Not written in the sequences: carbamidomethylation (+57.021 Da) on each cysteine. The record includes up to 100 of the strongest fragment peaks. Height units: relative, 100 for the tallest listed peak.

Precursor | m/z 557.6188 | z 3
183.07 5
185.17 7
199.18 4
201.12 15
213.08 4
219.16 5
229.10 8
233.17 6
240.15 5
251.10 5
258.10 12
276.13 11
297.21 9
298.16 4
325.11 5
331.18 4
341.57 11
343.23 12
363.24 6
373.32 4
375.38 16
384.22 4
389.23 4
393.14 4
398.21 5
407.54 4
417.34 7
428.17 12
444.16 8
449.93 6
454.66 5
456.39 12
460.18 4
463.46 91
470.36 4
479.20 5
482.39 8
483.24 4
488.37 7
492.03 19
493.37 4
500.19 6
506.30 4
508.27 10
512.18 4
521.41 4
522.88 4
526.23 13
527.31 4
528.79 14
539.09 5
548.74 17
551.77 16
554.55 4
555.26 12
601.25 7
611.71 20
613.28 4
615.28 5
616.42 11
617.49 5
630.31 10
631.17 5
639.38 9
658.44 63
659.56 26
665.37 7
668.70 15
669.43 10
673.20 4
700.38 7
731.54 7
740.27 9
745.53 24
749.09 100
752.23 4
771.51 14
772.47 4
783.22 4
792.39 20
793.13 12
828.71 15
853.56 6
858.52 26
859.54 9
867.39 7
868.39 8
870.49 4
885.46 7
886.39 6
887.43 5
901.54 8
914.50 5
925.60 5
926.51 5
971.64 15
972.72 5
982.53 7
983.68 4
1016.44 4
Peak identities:
- y2, 276.13
- y3, 375.38
- y4, 488.37
- y6, 630.31
- y7, 745.53
- y8, 858.52
- y9, 971.64
- y10++, 555.26
- y11++, 611.71
- y13++, 749.09
- y14++, 792.39
- y14+++, 528.79
- b6, 700.38
- b8, 926.51
- b8++, 463.46
- precursor-H2O+++, 551.77
- y6 13C, 631.17
- y8 13C, 859.54
- y9 13C, 972.72
Leading candidate: SSCDLHILDAAIVEK
Conf.: 0.99
Mods: only the fixed ones
Matched intensity: 39%
Bond coverage: 11 of 14
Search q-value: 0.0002
From protein: 5'-3' exoribonuclease 1 (Xrn1, P97789)
Neutral mass: 1669.835 Da
Stretches of unproven order: C3-D4, E14-K15

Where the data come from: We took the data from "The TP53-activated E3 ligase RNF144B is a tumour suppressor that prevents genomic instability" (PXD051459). Source organism: Mus musculus. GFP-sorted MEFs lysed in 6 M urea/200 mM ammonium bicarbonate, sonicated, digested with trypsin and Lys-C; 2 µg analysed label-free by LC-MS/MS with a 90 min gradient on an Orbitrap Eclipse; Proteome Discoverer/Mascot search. Experimental condition: material: oncogene-expressing (E1A, HRas G12V) mouse embryonic fibroblasts; genotype: control shRNA (Renilla); medium: DMEM with 10% FBS. Digest: trypsin. Measured on Orbitrap Eclipse (HCD). The fragment scans are low resolution (about ±0.5 m/z).